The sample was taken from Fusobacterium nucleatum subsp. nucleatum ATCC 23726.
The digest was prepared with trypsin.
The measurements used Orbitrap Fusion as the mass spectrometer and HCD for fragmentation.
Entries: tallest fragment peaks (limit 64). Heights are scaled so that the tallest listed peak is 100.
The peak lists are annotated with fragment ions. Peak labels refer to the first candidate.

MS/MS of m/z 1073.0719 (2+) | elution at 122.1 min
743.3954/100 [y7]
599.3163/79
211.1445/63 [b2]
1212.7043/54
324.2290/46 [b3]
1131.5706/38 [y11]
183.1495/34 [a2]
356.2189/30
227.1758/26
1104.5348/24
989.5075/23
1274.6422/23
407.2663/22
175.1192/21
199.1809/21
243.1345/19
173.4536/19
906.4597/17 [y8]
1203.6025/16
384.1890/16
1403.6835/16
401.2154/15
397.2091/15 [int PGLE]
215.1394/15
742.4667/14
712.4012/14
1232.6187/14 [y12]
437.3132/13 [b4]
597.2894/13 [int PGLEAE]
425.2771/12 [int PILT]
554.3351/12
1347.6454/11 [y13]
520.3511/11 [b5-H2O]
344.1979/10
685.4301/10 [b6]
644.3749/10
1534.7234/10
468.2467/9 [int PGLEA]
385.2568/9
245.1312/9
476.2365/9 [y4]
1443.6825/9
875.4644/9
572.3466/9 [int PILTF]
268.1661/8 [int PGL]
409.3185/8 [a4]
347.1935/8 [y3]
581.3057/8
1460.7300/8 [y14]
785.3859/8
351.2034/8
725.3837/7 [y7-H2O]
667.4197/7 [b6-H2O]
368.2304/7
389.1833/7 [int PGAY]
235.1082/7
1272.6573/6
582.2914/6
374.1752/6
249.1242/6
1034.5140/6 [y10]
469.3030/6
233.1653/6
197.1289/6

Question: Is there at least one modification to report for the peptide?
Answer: Modifications to report: none.

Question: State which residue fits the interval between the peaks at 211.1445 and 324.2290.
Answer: Observed difference: 113.0845. Matching residue: leucine or isoleucine (L/I). Residue mass: 113.0841.

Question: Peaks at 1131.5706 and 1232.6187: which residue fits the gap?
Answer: A gap of 101.0481 fits threonine (T), residue mass 101.0477.

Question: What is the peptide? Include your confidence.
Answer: LPILTFIDTPGAYPGLEAEK
Estimated confidence: probable
Close rivals: none

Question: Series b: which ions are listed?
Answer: b2, b3, b4 and b6.

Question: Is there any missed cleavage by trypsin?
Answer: Missed sites: 0.

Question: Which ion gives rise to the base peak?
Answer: The signal at m/z 743.3954 corresponds to y7, namely the last 7 residues (PGLEAEK), charge 1+.

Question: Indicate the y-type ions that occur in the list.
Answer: y3, y4, y7, y8, y10, y11, y12, y13 and y14.